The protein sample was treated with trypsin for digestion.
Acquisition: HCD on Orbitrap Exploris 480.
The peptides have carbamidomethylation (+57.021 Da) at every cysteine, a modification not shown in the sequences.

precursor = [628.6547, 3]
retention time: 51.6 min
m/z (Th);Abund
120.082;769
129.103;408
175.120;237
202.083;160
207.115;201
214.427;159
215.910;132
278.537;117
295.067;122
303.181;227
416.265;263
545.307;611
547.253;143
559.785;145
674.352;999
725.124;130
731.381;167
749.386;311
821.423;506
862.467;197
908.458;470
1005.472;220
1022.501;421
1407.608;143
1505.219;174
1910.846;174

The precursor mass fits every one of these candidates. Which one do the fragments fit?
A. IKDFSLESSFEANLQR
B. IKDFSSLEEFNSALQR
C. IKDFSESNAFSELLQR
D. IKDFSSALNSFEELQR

Answer: D, IKDFSSALNSFEELQR.

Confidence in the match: near certain, 98%
Peak labels: 175.120 (y1) | 303.181 (y2) | 416.265 (y3) | 545.307 (y4) | 674.352 (y5) | 821.423 (y6) | 908.458 (y7) | 1022.501 (y8) | 749.386 (b7) | 862.467 (b8) | 1005.472 (y8-17) | 559.785 (y9-17^2) | 731.381 (b7-18) | 202.083 (int(NS)) | 120.082 (immonium F)